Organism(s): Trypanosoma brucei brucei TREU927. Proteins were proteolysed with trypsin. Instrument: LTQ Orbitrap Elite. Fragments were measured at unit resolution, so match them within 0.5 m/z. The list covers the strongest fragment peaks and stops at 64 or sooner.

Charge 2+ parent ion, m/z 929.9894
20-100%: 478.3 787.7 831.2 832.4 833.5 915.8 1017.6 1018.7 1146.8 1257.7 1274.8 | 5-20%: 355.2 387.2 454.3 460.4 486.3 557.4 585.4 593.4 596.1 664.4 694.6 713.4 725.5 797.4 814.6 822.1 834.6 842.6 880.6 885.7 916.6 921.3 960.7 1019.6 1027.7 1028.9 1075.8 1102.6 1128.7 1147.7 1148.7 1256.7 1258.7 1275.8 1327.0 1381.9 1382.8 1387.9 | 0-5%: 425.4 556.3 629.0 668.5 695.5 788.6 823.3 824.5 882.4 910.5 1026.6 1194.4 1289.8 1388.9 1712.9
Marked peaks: b4-H2O = 454.3 | y4-H2O = 460.4 | y4 = 478.3 | a5 = 557.4 | b5 = 585.4 | y5 = 593.4 | y6 = 664.4 | y13++ = 694.6 | b6 = 713.4 | y14++ = 787.7 | y15-H2O++ = 822.1 | y15++ = 831.2 | y8 = 832.4 | y8 isotope = 833.5 | b7 = 842.6 | y16++ = 880.6 | b8-NH3 = 882.4 | parent-H2O++ = 921.3 | y9 = 960.7 | y10 = 1017.6 | y10 isotope = 1018.7 | b9 = 1027.7 | b9 isotope = 1028.9 | y11-H2O = 1128.7 | y11 = 1146.8 | y12-H2O = 1256.7 | y12-NH3 = 1257.7 | y12-NH3 isotope = 1258.7 | y12 = 1274.8 | y12 isotope = 1275.8 | b13 = 1381.9 | b13 isotope = 1382.8 | y13 = 1387.9 | y13 isotope = 1388.9 | b16 = 1712.9
Candidate: VVSWLQEGKPAADMSLK
Estimated confidence: 0.99
Mods: none; Molecular formula: C83H135N21O25S; Theoretical neutral mass: 1857.9659 Da; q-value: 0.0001; Source protein: GTP binding protein, putative (28H13.470, Q586V0); Taxon: Trypanosoma brucei; Measured neutral mass: 1857.964 Da; Residues whose order the peaks leave open: P10-A11, M14-L16